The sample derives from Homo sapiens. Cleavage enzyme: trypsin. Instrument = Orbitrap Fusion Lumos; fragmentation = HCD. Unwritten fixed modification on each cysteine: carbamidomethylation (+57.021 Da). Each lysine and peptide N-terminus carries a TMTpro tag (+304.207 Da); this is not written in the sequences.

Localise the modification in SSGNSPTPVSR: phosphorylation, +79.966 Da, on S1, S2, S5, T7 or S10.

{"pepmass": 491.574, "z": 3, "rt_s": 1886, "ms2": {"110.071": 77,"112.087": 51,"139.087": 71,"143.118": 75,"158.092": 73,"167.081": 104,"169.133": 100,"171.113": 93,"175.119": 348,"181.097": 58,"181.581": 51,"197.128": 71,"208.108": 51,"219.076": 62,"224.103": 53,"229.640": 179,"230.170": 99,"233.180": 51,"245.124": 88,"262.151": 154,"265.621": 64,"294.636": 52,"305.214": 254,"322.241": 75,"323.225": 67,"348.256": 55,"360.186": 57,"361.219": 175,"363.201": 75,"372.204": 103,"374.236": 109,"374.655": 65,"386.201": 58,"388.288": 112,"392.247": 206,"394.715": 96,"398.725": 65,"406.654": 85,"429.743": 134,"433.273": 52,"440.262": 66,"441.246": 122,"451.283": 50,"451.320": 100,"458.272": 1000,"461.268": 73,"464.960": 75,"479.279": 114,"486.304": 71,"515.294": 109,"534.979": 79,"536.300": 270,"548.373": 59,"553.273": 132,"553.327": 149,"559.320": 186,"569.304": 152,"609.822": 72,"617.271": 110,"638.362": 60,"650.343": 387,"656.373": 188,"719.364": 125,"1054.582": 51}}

Supporting ion data: y5 at 559.320 and y6 at 656.373. Fit: S5, not T7. Localization to S5 is in line with b2 at 479.279, b3 at 536.300 and b4 at 650.343; localization to S2 is not. Modification at S5 explains b1 at 392.247, b3 at 536.300 and b4 at 650.343; modification at S1 does not. It is on S5, making the peptide SSGNS(+79.97)PTPVSR.

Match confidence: confident, 99%
Peak identities:
175.119  y1 +R
262.151  y2 +S
361.219  y3 +V
458.272  y4 +P
229.640  y4^2
559.320  y5 +T
656.373  y6 +P
392.247  b1 +S
479.279  b2 +S
536.300  b3 +G
650.343  b4 +N
158.092  y1-NH3
245.124  y2-NH3
440.262  y4-H2O
441.246  y4-NH3
638.362  y6-H2O
363.201  y7-H3PO4^2
461.268  b2-H2O
719.364  b5-H3PO4
451.283  a2
169.133  internal-PV-CO
197.128  internal-PV
112.087  imm. R-NH3
305.214  tag ion